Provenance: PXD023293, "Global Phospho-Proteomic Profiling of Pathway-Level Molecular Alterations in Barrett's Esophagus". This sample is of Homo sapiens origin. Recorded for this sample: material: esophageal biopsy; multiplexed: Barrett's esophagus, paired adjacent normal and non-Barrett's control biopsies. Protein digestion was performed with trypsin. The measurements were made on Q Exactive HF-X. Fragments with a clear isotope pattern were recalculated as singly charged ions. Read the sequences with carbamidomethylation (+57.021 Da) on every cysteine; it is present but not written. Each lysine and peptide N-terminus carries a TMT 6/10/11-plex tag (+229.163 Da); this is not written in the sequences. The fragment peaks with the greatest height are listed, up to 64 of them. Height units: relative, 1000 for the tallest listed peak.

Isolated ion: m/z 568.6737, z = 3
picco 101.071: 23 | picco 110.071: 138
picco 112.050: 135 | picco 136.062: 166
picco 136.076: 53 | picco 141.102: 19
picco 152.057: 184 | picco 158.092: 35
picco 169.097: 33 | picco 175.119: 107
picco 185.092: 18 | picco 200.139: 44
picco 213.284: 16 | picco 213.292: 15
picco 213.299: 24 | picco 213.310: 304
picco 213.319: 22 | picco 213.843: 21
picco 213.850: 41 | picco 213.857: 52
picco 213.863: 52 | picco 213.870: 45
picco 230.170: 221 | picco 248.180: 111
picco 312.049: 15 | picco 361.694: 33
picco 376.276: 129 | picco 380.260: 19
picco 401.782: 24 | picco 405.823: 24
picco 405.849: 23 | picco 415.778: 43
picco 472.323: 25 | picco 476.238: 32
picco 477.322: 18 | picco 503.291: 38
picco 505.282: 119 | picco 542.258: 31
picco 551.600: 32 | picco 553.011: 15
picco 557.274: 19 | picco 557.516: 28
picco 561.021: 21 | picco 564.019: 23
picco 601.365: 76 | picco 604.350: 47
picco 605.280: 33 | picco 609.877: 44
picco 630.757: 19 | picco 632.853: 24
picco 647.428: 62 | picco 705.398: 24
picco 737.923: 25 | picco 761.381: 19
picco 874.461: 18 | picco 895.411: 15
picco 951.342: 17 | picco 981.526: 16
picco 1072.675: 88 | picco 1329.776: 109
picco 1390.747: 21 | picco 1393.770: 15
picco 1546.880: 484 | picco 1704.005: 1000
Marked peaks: 175.119 (y1 +R) | 503.291 (y4 +QLS) | 761.381 (y6 +EE) | 874.461 (y7 +L) | 380.260 (b3²⁺ +AKT) | 415.778 (b4²⁺ +A) | 472.323 (b5²⁺ +L) | 1072.675 (b6 +E) | 601.365 (b7²⁺ +E) | 1329.776 (b8 +Q) | 158.092 (y1-NH3) | 1704.005 (precursor) | 101.071 (immonium Q) | 230.170 (cleaved tag)
Rank 1: AKTALEEQLSR (confidence 0.90)
Modifications: only the fixed ones; Formula: C68[13C]8H132N18[15N]2O23; Monoisotopic mass: 1702.9983 Da; Matched intensity: 38%; Backbone bonds with an ion: 7 of 10; Source protein: Unconventional myosin-XVIIIa (MYO18A, Q92614); Protein's organism: Homo sapiens; Neutral mass: 1702.999 Da